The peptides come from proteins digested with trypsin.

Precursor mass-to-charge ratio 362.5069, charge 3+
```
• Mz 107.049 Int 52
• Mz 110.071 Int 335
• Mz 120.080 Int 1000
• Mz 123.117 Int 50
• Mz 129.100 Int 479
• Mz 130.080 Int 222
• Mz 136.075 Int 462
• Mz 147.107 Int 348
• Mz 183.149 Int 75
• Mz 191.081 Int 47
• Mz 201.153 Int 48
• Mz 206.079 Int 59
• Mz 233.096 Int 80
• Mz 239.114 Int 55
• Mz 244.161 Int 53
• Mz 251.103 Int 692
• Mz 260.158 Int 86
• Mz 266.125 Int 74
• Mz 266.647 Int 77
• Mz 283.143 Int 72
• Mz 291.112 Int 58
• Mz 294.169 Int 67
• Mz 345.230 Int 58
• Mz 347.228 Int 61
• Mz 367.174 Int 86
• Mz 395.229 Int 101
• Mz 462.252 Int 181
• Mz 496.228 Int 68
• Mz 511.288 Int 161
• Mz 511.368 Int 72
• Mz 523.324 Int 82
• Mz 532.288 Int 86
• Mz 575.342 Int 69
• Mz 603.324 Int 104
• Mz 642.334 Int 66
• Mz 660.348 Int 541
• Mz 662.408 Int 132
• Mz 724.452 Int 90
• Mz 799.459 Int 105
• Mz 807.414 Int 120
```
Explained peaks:
- 395.229: y3
- 532.288: y4
- 266.647: y4^2+
- 603.324: y5
- 660.348: y6
- 807.414: y7
- 642.334: y6-18
- 251.103: a2
- 239.114: internal-HT
- 266.125: internal-GAH
- 367.174: internal-GAHT
- 110.071: Imm-H
- 120.080: Imm-F
- 136.075: Imm-Y
Ranking: {"DYFGAHTFK": "confident, 99%"}
Mods: none
Calculated mass: 1084.4978 Da
Precursor error: +1.0 ppm
Bond coverage: 5 of 8
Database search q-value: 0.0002